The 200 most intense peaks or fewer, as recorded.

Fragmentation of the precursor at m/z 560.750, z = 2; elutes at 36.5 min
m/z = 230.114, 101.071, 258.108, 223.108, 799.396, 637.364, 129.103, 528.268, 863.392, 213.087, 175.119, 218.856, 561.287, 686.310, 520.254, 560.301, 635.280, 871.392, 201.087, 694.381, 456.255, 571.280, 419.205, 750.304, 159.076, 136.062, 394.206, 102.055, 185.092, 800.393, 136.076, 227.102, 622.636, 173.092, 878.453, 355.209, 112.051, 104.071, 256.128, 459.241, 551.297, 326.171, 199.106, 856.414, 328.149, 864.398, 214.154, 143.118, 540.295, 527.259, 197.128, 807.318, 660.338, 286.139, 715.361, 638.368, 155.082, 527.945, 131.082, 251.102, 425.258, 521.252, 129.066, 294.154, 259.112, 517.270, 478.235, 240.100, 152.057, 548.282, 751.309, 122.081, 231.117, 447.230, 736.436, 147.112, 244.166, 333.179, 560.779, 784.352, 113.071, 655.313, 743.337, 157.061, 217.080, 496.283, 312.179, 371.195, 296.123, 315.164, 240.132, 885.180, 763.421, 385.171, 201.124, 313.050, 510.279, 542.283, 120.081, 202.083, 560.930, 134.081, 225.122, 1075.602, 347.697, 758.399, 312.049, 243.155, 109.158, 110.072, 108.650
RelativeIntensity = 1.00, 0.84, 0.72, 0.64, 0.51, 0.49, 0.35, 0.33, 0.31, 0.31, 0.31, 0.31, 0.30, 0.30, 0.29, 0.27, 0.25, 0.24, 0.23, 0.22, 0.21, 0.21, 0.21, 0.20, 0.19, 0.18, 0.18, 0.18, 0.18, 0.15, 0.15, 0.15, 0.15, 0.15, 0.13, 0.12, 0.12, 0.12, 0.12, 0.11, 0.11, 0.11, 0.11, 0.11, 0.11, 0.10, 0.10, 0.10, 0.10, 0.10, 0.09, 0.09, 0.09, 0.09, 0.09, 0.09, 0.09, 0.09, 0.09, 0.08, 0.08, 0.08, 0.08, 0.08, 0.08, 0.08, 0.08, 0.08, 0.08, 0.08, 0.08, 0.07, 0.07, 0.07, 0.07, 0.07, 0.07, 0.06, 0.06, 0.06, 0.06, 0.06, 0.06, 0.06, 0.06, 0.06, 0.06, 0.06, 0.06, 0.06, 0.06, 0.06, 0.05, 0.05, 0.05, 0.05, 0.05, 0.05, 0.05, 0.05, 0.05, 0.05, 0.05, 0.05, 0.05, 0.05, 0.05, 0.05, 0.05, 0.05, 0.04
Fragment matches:
175.119	y1 +R
419.205	y3 +PM(ox)
520.254	y4 +T
635.280	y5 +D
750.304	y6 +D
863.392	y7 +L
129.066	b1 +(cam)-A
258.108	b2 +E
371.195	b3 +L
355.209	y3-CH4SO
456.255	y4-CH4SO
571.280	y5-CH4SO
686.310	y6-CH4SO
799.396	y7-CH4SO
240.100	b2-H2O
101.071	a1
230.114	a2
102.055	E immonium
231.117	a2 iso1
259.112	b2 iso1
751.309	y6 iso1
800.393	y7-CH4SO iso1
864.398	y7 iso1
Likeliest peptide: (cam)-AELDDTPM(ox)R
Conf.: 60%
Not ruled out: AE(cam)LDDTPM(ox)R (25%); another sequence or form (15%)
The doubt is over which residue is modified.
From protein: Splicing factor, proline- and glutamine-rich (SFPQ, P23246)
Neutral mass: 1119.485 Da

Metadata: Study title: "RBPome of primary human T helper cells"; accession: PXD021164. Sample origin: Homo sapiens. The sample: material: CD4+ T helper cells (TH0 culture); treatment: UV crosslinking; extract: oligo-dT RNA interactome capture eluate, RNase treated. Enzyme used for proteolysis: trypsin. Mass spectrometer Q Exactive HF, fragmentation HCD.